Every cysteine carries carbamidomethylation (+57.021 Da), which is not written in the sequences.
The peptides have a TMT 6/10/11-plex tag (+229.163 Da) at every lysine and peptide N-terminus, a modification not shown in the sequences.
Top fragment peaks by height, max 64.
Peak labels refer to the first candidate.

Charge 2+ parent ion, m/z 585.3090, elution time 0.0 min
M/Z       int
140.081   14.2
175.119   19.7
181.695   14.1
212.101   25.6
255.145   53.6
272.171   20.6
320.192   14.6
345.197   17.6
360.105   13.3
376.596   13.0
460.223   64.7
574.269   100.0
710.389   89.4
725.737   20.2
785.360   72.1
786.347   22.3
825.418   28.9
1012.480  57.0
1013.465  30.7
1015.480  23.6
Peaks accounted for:
y1 +R: 175.12
y2 +P: 272.17
y6: 710.39
y7 +D: 825.42
b1 +D: 345.20
b2 +D: 460.22
b3 +N: 574.27
b5 +PN: 785.36
y2-NH3: 255.15
int NP: 212.10
Assignment: DDNPNLPR, probability 0.99
Modified residues: only the fixed ones
Formula: C46[13C]4H81N14[15N]O17
Calculated monoisotopic mass: 1168.6039 Da
Precursor error: -0.4 ppm
Bond coverage: 6 of 7
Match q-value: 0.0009
Protein: Albumin (ALB, P02768)
Position in protein: 131-138
Taxon: Homo sapiens
Order taken from the database: P4-N5

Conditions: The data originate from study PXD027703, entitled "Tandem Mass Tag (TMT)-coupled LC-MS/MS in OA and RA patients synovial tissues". Sample origin: Homo sapiens. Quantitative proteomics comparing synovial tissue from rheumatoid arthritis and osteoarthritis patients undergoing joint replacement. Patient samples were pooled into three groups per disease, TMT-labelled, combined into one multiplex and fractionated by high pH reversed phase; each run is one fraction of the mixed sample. The sample: run type: fraction series; material: synovial tissue; mixed groups: rheumatoid arthritis pools and osteoarthritis pools; extract: high pH reversed-phase peptide fraction. For digestion, trypsin was used. Recorded with HCD fragmentation (instrument: Q Exactive).